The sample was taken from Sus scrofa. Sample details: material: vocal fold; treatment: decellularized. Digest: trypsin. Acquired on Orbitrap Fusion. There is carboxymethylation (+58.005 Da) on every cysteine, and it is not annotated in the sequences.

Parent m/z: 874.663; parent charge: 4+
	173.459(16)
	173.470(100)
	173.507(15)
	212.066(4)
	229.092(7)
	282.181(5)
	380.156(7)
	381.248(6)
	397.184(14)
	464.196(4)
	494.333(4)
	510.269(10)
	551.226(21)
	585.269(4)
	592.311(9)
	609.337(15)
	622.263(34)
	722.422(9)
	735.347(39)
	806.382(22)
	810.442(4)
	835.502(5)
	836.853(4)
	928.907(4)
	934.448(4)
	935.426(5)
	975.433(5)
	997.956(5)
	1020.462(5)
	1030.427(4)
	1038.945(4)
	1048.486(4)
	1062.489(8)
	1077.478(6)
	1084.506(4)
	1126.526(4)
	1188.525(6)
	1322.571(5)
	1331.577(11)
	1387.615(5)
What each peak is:
y6 735.347
y5 622.263
y7 806.382
y4 551.226
b6 609.337
b4 397.184
b5 510.269
b7 722.422
b6-NH3 592.311
b4-NH3 380.156
b2 229.092
internal-PAIV 381.248
internal-PAI 282.181
b8 835.502
y25(2+) 1387.615
y24-NH3(2+) 1322.571
internal-PAIVI 494.333
y8 934.448
y18-NH3(2+) 1030.427
y3 464.196
y9 1048.486
y18(2+) 1038.945
b2-NH3 212.066
Possible sequences:
* NNPAIVIIGNN[Deamidated]GQIQYDHQNDGANQALASCQR | long shot
* NNPAIVIIGN[Deamidated]NGQIQYDHQNDGANQALASCQR | long shot